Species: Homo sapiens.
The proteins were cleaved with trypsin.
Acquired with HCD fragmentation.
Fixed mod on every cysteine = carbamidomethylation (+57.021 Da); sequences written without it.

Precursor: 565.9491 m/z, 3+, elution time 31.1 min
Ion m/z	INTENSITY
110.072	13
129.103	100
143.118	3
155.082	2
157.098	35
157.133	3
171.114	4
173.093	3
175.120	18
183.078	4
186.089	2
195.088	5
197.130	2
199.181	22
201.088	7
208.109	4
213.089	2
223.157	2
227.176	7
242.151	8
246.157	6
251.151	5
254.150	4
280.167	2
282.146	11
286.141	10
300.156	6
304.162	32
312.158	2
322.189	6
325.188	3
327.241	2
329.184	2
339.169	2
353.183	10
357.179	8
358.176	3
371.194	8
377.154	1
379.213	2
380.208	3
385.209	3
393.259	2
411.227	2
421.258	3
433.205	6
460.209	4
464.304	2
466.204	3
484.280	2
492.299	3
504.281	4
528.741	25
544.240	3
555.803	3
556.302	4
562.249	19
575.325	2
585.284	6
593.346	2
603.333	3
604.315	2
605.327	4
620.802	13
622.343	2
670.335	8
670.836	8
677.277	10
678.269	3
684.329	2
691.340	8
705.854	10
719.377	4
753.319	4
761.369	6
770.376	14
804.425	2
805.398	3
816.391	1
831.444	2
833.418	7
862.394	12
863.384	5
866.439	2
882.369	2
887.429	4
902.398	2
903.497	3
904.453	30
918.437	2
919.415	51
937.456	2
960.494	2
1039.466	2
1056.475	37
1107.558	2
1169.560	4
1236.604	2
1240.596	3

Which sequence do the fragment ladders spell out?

With a charge of 3+, the precursor at m/z 565.9491 amounts to 1694.825 Da as a neutral molecule.

Here is the y series, read from the C-terminus and starting from water plus a proton (19.018):
y1 175.120: +156.102 = R
y2 304.162: +129.042 = E
y3 433.205: +129.043 = E
y4 562.249: +129.044 = tentatively E
y5 677.277: +115.028 = D
y7 862.394: +185.117 = perhaps G + K (order unknown)
y8 919.415: +57.021 = G
y9 1056.475: +137.060 = H
y10 1169.560: +113.085 = L/I
y11 1240.596: +71.036 = A
From the final y ion to the full peptide (MH+): 455.24 = a gap, not read here

For the b series, read from the N-terminus and start from a proton (1.007):
b? 157.098: +156.091 = perhaps R, or G + V (order unknown)
b? 286.141: +129.043 = E
b? 357.179: +71.038 = A

b 357.179 plus y 1240.596 differs from the neutral mass plus two protons by 99.07 = V

What the steps support is <gap 156.091>EAVALHG<gap 185.117>D<gap 129.044>EER; they leave the rest open. L is written for L/I.

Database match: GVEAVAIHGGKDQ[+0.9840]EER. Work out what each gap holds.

156.091 = GV (calculated 156.090)
185.117 = GK (calculated 185.116)
129.044 = Q[+0.9840] (calculated 129.043)
Peptide mass: 1694.822 Da (calculated).

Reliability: firm, 99%
Ions assigned: {"110.072": "H immonium", "129.103": "a(2)", "143.118": "AV-CO internal", "157.098": "b(2)", "171.114": "AV internal", "173.093": "EA-CO internal", "175.120": "y(1)", "183.078": "EA-H2O internal", "195.088": "HG internal", "201.088": "EA internal", "223.157": "IH-CO internal", "242.151": "AVA internal", "251.151": "IH internal", "282.146": "VEA-H2O internal", "286.141": "b(3)", "300.156": "VEA internal", "304.162": "y(2)", "322.189": "AIH internal", "329.184": "a(4)", "339.169": "b(4)-H2O", "357.179": "b(4)", "358.176": "GGKD internal", "371.194": "EAVA internal", "379.213": "AIHG internal", "380.208": "b(8)-H2O++", "421.258": "VAIH internal", "433.205": "y(3)", "460.209": "y(8)++", "528.741": "y(9)++", "544.240": "y(4)-H2O", "562.249": "y(4)", "585.284": "y(10)++", "620.802": "y(11)++", "670.335": "y(12)++", "670.836": "y(12)++ isotope", "677.277": "y(5)", "705.854": "y(13)++", "761.369": "b(15)++", "770.376": "y(14)++", "862.394": "y(7)", "919.415": "y(8)", "1056.475": "y(9)", "1169.560": "y(10)", "1240.596": "y(11)"}